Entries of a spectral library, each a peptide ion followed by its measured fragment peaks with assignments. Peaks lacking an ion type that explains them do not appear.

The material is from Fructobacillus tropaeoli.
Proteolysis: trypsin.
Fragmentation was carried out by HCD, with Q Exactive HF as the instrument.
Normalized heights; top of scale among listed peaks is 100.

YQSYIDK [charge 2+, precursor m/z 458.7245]
• 84.04, Intensität 5 Q-NH3 immonium
• 84.08, Intensität 16 K-NH3 immonium
• 86.10, Intensität 36 L/I immonium
• 88.04, Intensität 3 D immonium
• 101.07, Intensität 5 Q immonium
• 129.10, Intensität 15 y1-H2O+
• 130.09, Intensität 12 y1-NH3+
• 136.08, Intensität 100 Y immonium
• 147.11, Intensität 20 y1+
• 223.11, Intensität 6 internal SY-CO
• 251.10, Intensität 8 internal SY
• 262.14, Intensität 17 y2+
• 292.13, Intensität 7 b2+
• 375.22, Intensität 8 y3+
• 625.32, Intensität 10 y5+
• 736.35, Intensität 3 y6-NH3+
Est. probability: 0.98

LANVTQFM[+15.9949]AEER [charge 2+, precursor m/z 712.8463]
• 72.08, Intensität 15 V immonium
• 74.06, Intensität 7 T immonium
• 86.10, Intensität 100 L/I immonium
• 87.06, Intensität 41 N immonium
• 101.07, Intensität 7 Q immonium
• 157.13, Intensität 23 a2+
• 175.12, Intensität 10 y1+
• 185.13, Intensität 29 b2+
• 186.09, Intensität 9 internal AN
• 186.12, Intensität 38 internal NV-CO
• 214.12, Intensität 18 internal NV
• 299.17, Intensität 70 b3+
• 304.16, Intensität 15 y2+
• 315.16, Intensität 6 internal NVT
• 370.24, Intensität 15 a4+
• 398.24, Intensität 11 b4+
• 504.24, Intensität 12 y4+
• 651.27, Intensität 6 y5+
Est. probability: 0.99

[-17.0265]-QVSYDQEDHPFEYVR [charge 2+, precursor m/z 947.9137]
• 60.05, Intensität 7 S immonium
• 70.07, Intensität 11 P immonium
• 72.08, Intensität 18 V immonium
• 84.04, Intensität 6 a1+
• 101.07, Intensität 11 Q immonium
• 102.06, Intensität 7 E immonium
• 110.07, Intensität 36 H immonium
• 120.08, Intensität 6 F immonium
• 136.08, Intensität 100 Y immonium
• 175.12, Intensität 58 y1+
• 223.11, Intensität 16 internal SY-CO
• 244.09, Intensität 14 internal DQ
• 251.10, Intensität 7 internal SY
• 258.11, Intensität 7 internal QE
• 274.19, Intensität 19 y2+
• 279.10, Intensität 13 internal YD
• 298.14, Intensität 11 b3+
• 355.12, Intensität 7 internal DQE-H2O
• 366.13, Intensität 30 internal SYD
• 373.13, Intensität 8 internal DQE
• 407.16, Intensität 8 internal YDQ
• 433.21, Intensität 8 a4+
• 437.25, Intensität 30 y3+
• 443.19, Intensität 7 b4-H2O+
• 461.20, Intensität 8 b4+
• 566.30, Intensität 7 y4+
• 576.23, Intensität 7 b5+
• 713.36, Intensität 10 y5+
• 810.41, Intensität 29 y6+
Est. probability: 0.99